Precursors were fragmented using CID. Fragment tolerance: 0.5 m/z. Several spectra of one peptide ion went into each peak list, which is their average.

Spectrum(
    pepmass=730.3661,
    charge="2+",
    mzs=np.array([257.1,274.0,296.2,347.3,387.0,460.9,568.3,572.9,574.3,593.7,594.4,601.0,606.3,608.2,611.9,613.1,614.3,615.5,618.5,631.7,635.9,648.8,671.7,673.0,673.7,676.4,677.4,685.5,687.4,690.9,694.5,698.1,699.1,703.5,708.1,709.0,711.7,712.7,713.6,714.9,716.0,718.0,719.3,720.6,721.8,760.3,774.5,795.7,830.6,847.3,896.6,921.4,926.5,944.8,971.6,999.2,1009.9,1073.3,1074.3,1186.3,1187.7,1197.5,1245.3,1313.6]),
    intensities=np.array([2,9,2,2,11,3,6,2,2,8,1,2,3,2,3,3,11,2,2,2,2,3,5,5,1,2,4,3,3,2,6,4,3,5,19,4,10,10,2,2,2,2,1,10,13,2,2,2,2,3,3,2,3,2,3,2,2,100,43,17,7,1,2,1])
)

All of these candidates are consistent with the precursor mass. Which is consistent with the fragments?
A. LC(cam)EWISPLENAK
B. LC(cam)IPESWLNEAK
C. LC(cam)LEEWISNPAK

Choice B (LC(cam)IPESWLNEAK). Matched b and y ions: 9 for A, 14 for B and 8 for C.

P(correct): 99%
Fragment ions:
m/z 1073.3: y9
m/z 1074.3: y9 isotope
m/z 1186.3: y10
m/z 387.0: b3
m/z 274.0: b2
m/z 593.7: y10++
m/z 460.9: y4
m/z 613.1: b5
m/z 847.3: y7
m/z 999.2: b8
m/z 574.3: y5
m/z 760.3: y6